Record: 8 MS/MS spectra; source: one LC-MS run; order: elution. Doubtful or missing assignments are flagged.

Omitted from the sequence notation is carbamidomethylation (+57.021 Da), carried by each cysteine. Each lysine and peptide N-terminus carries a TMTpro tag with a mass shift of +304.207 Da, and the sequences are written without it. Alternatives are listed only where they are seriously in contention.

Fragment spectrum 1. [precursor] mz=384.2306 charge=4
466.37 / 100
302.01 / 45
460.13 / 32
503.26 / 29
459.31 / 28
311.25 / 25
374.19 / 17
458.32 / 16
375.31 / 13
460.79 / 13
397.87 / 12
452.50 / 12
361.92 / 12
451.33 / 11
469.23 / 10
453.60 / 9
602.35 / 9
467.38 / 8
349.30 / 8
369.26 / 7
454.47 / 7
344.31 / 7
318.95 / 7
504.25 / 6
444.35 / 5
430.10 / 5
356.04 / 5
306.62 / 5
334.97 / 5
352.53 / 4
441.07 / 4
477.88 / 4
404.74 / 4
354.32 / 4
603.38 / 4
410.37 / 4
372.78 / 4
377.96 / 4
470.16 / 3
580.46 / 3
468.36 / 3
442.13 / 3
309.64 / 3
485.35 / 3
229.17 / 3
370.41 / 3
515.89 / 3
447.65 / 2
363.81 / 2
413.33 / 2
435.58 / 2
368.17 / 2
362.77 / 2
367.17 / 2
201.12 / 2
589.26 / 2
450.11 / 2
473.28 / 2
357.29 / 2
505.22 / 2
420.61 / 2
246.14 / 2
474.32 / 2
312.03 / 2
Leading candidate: KGHVEQ[Deamidated]AR
Probability: 0.80
Other candidates: KGHVEQAR as its M+1 isotope [0.10]
Deamidation and a 13C precursor both add about 1 Da.
Protein's organism: Homo sapiens
Peaks accounted for, taking the likeliest candidate: 466.37 (b3++), 302.01 (y5++), 397.87 (b2++), 361.92 (y6-H2O++)

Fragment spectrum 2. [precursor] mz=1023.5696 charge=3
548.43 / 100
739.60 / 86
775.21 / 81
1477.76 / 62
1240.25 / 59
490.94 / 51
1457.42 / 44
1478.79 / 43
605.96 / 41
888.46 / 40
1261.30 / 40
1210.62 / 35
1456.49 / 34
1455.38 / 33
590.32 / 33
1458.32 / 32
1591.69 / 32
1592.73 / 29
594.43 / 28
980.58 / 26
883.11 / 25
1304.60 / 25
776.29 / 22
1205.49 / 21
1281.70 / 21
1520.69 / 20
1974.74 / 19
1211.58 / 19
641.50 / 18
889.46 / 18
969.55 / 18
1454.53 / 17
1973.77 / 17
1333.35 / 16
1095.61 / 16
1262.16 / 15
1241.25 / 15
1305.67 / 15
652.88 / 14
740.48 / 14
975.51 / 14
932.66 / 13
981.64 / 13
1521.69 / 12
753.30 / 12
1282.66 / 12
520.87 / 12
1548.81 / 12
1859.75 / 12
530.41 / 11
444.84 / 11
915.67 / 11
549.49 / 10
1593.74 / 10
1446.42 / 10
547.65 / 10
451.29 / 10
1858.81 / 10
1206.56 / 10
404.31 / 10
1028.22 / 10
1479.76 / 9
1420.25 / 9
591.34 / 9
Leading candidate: VADGQISTEVSEAPVAN[Deamidated]DKPK
Probability: 0.98
Calculated mass: 3067.6859 Da
Error: +0.4 ppm
Protein's organism: Homo sapiens
Order not shown by the fragments: A2-D3, G4-I6, T8-E9, S11-E12, P14-V15
Peaks accounted for: 548.43 (y4++ or y2), 739.60 (y8++), 775.21 (b5 or y9++), 1477.76 (y8), 1240.25 (y18++), 490.94 (y3++), 1478.79 (y8 M+1), 605.96 (y5++), 888.46 (b6), 1261.30 (b19++), 1210.62 (y5), 590.32 (b3), 1591.69 (b13), 1592.73 (b13 M+1), 980.58 (y3), 883.11 (y11++), 1304.60 (b10), 1205.49 (b9), 1281.70 (y6), 1520.69 (b12), 1974.74 (b17 M+1), 641.50 (y6++), 889.46 (b6 M+1), 1973.77 (b17), 1333.35 (y20++), 1095.61 (y4), 1305.67 (b10 M+1), 652.88 (b10++), 975.51 (b7), 932.66 (y12++), 981.64 (y3 M+1), 1521.69 (b12 M+1), 1282.66 (y6 M+1), 1548.81 (y9), 1859.75 (b16 M+1), 444.84 (b6++), 451.29 (y1), 1858.81 (b16), 1206.56 (b9 M+1), 404.31 (b1), 591.34 (b3 M+1)

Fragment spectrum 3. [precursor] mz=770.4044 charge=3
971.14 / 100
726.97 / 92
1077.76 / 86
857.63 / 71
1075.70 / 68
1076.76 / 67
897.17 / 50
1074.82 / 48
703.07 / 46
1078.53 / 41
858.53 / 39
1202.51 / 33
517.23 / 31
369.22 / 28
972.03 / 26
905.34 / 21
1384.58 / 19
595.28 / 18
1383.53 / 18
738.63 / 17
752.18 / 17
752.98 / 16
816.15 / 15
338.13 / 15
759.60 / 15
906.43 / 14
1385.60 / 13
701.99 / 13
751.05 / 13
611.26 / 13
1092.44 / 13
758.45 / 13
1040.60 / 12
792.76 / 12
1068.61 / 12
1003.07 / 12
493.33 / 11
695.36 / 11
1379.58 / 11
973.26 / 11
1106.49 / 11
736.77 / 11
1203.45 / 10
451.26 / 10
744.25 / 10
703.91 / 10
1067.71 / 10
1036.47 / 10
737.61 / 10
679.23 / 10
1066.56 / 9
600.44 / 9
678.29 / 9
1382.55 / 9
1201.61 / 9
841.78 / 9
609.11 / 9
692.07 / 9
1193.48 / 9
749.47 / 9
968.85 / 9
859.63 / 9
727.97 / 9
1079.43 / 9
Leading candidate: unassigned

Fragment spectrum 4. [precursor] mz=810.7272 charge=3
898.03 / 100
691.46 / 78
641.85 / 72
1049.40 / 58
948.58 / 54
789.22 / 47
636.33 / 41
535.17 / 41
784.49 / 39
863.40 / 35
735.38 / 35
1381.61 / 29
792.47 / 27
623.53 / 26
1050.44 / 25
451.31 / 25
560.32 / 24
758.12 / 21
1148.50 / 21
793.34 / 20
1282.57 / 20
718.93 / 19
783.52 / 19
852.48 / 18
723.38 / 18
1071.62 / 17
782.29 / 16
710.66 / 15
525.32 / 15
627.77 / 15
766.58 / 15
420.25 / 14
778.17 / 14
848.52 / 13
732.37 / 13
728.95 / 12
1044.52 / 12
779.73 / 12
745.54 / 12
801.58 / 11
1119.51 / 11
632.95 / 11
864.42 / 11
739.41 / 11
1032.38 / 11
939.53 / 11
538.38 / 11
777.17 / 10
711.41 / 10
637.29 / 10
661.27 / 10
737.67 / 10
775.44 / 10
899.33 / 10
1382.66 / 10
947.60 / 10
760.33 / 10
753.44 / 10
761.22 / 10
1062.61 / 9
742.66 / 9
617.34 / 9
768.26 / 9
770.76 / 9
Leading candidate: QIAN[Deamidated]SQDGYVWQVTDMNR
Probability: 0.75
Other candidates: Q[Deamidated]IANSQDGYVWQVTDMNR [0.20]
Localization is not certain.
Protein's organism: Homo sapiens
Peaks accounted for, taking the likeliest candidate: 898.03 (b13++), 691.46 (b10++), 641.85 (b9++), 1049.40 (y8), 948.58 (b14++), 636.33 (y5), 535.17 (y4), 784.49 (b11++), 863.40 (y7), 735.38 (y6), 1381.61 (b10), 1050.44 (y8 M+1), 1148.50 (y9), 1282.57 (b9), 1071.62 (b16++), 525.32 (y8++), 420.25 (y3), 848.52 (b12++), 732.37 (b4), 1044.52 (b7-H2O), 1119.51 (b8), 632.95 (b9-H2O++), 864.42 (y7 M+1), 1032.38 (y8-NH3), 939.53 (b14-H2O++), 637.29 (y5 M+1), 775.44 (b11-H2O++), 1382.66 (b10 M+1), 947.60 (b6), 1062.61 (b16-H2O++ or b7), 617.34 (b3)

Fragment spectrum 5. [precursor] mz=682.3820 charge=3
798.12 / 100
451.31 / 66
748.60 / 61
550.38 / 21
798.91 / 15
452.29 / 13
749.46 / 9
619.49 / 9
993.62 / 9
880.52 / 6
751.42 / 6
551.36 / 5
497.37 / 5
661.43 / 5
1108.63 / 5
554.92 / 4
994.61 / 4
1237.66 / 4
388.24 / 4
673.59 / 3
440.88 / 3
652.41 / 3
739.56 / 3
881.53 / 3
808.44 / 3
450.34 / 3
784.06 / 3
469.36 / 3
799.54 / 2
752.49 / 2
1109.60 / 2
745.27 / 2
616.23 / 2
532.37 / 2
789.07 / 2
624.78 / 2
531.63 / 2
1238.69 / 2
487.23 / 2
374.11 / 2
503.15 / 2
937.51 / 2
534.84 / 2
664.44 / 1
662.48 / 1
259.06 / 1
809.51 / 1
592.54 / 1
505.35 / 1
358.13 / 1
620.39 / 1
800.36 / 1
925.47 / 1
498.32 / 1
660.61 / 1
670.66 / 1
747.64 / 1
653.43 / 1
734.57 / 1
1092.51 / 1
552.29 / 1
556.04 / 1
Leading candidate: SLFVELDEEEVK
Probability: 0.99
Calculated mass: 2044.1225 Da
Error: +0.8 ppm
Protein's organism: Homo sapiens
Order not shown by the fragments: S1-F3
Peaks accounted for: 798.12 (b11++), 451.31 (y1), 748.60 (b10++), 550.38 (y2), 452.29 (y1 M+1), 619.49 (b8++), 993.62 (b6), 880.52 (b5), 751.42 (b4), 551.36 (y2 M+1), 497.37 (b6++), 661.43 (y3-H2O), 1108.63 (b7), 554.92 (b7++), 994.61 (b6 M+1), 1237.66 (b8), 652.41 (b3), 739.56 (b10-H2O++), 881.53 (b5 M+1), 808.44 (y4), 469.36 (y5++), 752.49 (b4 M+1), 1109.60 (b7 M+1), 532.37 (y2-H2O), 789.07 (b11-H2O++), 1238.69 (b8 M+1), 662.48 (y3-H2O M+1), 809.51 (y4 M+1), 653.43 (b3 M+1)

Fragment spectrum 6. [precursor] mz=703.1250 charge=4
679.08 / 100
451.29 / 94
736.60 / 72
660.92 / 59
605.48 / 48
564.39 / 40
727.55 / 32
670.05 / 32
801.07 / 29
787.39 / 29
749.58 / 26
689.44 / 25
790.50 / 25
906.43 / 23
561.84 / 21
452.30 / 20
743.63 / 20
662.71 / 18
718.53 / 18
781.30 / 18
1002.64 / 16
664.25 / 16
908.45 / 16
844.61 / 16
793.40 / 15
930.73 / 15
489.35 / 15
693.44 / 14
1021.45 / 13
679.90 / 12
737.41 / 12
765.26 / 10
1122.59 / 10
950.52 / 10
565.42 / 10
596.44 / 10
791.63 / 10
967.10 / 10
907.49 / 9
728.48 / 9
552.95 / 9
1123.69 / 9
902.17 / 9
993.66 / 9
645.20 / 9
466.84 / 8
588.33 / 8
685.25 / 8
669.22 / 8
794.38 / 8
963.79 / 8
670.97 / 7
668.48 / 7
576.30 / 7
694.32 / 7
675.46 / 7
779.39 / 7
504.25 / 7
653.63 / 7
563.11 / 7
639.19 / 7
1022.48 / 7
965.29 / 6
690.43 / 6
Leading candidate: AISLTCGDSEDPPADVAIELK
Probability: 0.99
Calculated mass: 2808.4712 Da
Error: -0.1 ppm
Protein's organism: Homo sapiens
Order not shown by the fragments: A1-I2, P12-V16
Peaks accounted for: 679.08 (y10++), 451.29 (y1), 736.60 (y11++), 660.92 (b10-H2O++), 605.48 (b9++), 564.39 (y2), 727.55 (b11++), 670.05 (b10++), 801.07 (y12++), 689.44 (b4), 790.50 (b5), 452.30 (y1 M+1), 718.53 (b11-H2O++), 1002.64 (b17++), 844.61 (y13++), 930.73 (y15++), 489.35 (b2), 693.44 (y3), 1122.59 (b8), 950.52 (b6), 565.42 (y2 M+1), 791.63 (b5 M+1), 967.10 (b16++), 902.17 (y14++), 993.66 (b17-H2O++), 576.30 (b3), 694.32 (y3 M+1), 675.46 (y3-H2O), 690.43 (b4 M+1)

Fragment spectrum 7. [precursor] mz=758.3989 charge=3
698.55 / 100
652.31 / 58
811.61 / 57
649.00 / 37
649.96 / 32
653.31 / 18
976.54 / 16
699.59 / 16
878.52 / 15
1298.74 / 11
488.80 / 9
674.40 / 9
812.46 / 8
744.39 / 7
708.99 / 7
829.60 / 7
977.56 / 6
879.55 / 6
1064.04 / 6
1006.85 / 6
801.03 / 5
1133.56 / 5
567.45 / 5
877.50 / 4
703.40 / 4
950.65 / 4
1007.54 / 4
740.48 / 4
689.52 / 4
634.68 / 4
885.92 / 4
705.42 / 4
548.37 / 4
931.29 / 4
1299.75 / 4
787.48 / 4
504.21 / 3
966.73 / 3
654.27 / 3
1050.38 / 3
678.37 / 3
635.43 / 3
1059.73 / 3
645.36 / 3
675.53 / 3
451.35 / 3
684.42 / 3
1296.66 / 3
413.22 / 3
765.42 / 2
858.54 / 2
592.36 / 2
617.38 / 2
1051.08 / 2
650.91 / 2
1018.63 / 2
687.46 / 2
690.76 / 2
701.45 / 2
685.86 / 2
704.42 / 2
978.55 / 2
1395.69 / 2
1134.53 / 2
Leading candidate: EGLVEGEDYVLLPAAAWH
Probability: 0.90
Calculated mass: 2272.1700 Da
Error: +2.1 ppm
Protein's organism: Homo sapiens
Order not shown by the fragments: E1-V4, E5-E7, P13-A15, A16-W17
Peaks accounted for: 698.55 (b10++), 652.31 (y6), 811.61 (b12++), 649.00 (b9++), 653.31 (y6 M+1), 878.52 (y8), 879.55 (y8 M+1), 1133.56 (b8), 703.40 (b4), 1059.73 (b17++), 1296.66 (b9), 413.22 (y3), 765.42 (y7), 1018.63 (b7), 704.42 (b4 M+1), 1395.69 (b10), 1134.53 (b8 M+1)

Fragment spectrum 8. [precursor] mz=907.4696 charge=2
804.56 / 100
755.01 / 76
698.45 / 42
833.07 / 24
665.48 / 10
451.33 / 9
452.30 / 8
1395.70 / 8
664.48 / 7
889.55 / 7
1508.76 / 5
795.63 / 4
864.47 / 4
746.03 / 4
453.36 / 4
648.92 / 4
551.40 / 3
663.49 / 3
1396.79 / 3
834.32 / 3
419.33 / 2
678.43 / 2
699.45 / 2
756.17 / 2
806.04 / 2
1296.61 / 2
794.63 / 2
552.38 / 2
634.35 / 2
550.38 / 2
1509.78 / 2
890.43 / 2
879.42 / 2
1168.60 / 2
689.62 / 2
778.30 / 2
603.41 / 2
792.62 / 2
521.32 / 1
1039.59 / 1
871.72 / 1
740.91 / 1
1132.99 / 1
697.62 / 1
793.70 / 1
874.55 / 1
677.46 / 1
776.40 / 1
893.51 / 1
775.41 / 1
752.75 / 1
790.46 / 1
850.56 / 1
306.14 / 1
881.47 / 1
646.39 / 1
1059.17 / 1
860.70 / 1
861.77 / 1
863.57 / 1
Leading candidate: SELSGNFEQVIVGM
Probability: 0.90
Calculated mass: 1812.9252 Da
Error: -0.3 ppm
Protein's organism: Homo sapiens
Order not shown by the fragments: S1-L3, S4-Q9, V12-M14
Peaks accounted for: 1395.70 (b10), 1508.76 (b11), 864.47 (a6), 1396.79 (b10 M+1), 419.33 (y4), 1296.61 (b9), 634.35 (b3), 1509.78 (b11 M+1)

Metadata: The sample was obtained from Homo sapiens. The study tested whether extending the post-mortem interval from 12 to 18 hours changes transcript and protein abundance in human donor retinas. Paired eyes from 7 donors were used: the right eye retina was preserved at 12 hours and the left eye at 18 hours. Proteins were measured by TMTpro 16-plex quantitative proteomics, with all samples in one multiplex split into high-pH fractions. The proteins had been digested by trypsin. Instrument and fragmentation method: Orbitrap Eclipse, CID. Fragment masses are of low resolution, good to about 0.5 m/z.